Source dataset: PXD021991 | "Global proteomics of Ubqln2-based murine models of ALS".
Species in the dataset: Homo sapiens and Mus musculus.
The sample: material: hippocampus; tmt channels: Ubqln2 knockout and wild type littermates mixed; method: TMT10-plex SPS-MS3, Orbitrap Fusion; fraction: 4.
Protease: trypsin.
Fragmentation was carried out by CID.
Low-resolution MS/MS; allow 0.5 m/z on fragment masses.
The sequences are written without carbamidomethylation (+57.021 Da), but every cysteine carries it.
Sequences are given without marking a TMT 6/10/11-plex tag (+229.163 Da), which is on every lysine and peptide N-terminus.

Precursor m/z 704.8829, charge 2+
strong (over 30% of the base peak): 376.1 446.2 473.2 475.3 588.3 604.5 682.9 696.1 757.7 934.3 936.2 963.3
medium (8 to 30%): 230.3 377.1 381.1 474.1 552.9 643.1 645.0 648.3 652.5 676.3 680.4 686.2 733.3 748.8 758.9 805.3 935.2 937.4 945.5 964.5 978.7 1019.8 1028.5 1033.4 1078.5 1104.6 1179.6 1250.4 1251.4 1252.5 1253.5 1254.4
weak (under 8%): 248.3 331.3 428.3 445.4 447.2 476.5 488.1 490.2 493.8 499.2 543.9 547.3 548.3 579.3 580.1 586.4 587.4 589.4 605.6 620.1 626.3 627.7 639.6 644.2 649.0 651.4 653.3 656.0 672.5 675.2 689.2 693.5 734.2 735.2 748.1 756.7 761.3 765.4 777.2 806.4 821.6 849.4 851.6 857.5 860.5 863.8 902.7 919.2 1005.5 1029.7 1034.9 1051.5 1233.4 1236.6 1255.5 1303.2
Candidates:
1. TDTEEEVK, confident
Mods: only the fixed ones
Chemical formula: C54[13C]8H103N11[15N]2O23
Theoretical neutral mass: 1407.7499 Da
Mass error: +1.0 ppm
Cleavages seen: 7 of 7
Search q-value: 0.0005
Organism: Mus musculus
Neutral mass: 1407.751 Da
Order not shown by the fragments: none
Peak annotations:
  376.1 y(1)+
  377.1 y(1)+ 13C
  446.2 b(2)+
  447.2 b(2)+ 13C
  473.2 y(6)-H2O++
  475.3 y(2)+
  476.5 y(2)+ 13C
  547.3 b(3)+
  604.5 y(3)+
  605.6 y(3)+ 13C
  648.3 a(4)+
  676.3 b(4)+
  696.1 parent-H2O++
  733.3 y(4)+
  734.2 y(4)+ 13C
  805.3 b(5)+
  806.4 b(5)+ 13C
  934.3 b(6)+
  935.2 b(6)+ 13C
  963.3 y(6)+
  964.5 y(6)+ 13C
  1033.4 b(7)+
  1078.5 y(7)+